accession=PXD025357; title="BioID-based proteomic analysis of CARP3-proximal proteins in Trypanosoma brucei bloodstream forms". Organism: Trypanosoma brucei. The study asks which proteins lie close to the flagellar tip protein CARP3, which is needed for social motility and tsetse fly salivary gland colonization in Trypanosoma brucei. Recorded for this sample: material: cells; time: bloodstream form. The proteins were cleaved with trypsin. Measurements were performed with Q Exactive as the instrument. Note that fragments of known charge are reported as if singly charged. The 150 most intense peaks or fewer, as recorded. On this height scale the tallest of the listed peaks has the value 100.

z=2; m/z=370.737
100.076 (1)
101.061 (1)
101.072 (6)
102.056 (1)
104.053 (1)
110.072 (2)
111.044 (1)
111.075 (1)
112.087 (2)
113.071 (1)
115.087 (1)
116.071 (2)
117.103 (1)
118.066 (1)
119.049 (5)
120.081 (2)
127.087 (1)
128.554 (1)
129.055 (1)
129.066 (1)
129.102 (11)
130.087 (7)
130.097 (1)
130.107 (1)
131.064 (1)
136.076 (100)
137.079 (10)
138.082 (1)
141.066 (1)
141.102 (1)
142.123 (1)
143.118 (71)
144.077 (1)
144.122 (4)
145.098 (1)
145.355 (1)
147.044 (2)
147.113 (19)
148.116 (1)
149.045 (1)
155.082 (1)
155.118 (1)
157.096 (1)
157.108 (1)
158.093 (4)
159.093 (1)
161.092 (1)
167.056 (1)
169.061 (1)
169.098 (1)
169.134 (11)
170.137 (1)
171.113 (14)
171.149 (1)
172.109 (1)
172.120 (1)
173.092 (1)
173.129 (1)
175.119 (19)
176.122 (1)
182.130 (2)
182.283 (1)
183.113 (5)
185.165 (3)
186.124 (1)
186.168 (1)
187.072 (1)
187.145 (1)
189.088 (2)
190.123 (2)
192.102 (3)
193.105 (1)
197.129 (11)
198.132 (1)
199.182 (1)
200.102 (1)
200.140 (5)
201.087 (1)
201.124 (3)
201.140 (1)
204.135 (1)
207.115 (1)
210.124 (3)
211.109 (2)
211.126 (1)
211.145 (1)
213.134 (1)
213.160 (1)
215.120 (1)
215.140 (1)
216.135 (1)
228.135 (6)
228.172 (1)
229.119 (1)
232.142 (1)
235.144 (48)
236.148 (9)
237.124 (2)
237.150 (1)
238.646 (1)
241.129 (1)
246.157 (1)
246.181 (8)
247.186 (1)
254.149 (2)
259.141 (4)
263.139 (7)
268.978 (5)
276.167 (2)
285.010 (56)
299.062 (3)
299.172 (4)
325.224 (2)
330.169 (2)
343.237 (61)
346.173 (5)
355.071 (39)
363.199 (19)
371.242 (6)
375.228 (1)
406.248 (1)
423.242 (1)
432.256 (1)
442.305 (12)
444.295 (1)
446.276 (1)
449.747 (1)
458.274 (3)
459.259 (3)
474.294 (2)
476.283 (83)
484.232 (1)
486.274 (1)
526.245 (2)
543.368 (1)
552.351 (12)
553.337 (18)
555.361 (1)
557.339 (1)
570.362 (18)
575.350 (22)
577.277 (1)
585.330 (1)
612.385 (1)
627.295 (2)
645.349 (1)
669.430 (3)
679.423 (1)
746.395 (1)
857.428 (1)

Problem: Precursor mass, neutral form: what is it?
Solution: The expression (m/z − 1.00728) × 2 evaluates to 739.459 Da.

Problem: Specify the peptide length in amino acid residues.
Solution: It has 7 residues.

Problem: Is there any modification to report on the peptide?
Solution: None to report.

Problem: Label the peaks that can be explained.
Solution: y1 +K 147.113 | y2 +V 246.181 | y3 +P 343.237 | y4 +V 442.305 | y5 +Q 570.362 | y6 +V 669.430 | b2 +AV 171.113 | b3 +Q 299.172 | y1-H2O 129.102 | y1-NH3 130.087 | y2-H2O 228.172 | y3-H2O 325.224 | y5-NH3 553.337 | a2 143.118 | imm Q 101.072 | y1-H2O+i 130.107 | a2+i 144.122 | y1+i 148.116 | y2+i 247.186

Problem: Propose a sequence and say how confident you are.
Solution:
  AVQVPVK | 99%

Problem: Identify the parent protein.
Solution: Asparagine synthetase a, putative (Tb07.27M11.260, Q57WT9), residues 58 to 64.